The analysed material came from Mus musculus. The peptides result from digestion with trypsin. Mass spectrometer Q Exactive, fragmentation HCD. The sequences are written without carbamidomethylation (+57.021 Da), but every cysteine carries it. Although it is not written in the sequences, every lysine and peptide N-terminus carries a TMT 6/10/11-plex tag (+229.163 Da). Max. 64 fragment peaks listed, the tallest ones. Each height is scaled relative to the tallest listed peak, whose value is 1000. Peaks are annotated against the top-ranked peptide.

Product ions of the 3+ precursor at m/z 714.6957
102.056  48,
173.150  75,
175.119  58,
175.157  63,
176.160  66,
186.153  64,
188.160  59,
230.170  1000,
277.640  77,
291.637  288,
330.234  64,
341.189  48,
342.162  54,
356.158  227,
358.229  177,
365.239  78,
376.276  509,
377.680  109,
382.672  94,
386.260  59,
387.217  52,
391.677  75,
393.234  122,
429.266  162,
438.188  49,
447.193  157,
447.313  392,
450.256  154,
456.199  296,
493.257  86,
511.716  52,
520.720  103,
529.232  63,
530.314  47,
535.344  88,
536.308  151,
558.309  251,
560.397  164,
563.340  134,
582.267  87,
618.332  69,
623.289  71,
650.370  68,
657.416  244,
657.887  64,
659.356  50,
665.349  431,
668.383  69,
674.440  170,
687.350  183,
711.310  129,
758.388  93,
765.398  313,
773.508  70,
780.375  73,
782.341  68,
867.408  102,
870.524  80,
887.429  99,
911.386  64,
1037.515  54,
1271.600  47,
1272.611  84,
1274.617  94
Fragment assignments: 376.276 [y1], 447.313 [y2], 560.397 [y3], 674.440 [y4], 773.508 [y5], 358.229 [b1], 429.266 [b2], 582.267 [b3], 711.310 [b4], 782.341 [b5], 911.386 [b6], 657.416 [y4-NH3], 870.524 [y6-NH3], 330.234 [a1], 102.056 [imm(E)], 230.170 [whole tag]
Best match: QAEEAEEQSNVNLAK, carrying an aluminium ion in place of three protons (+23.958 Da) at an undetermined site
Probability correct: 90%
Measured neutral mass: 2141.065 Da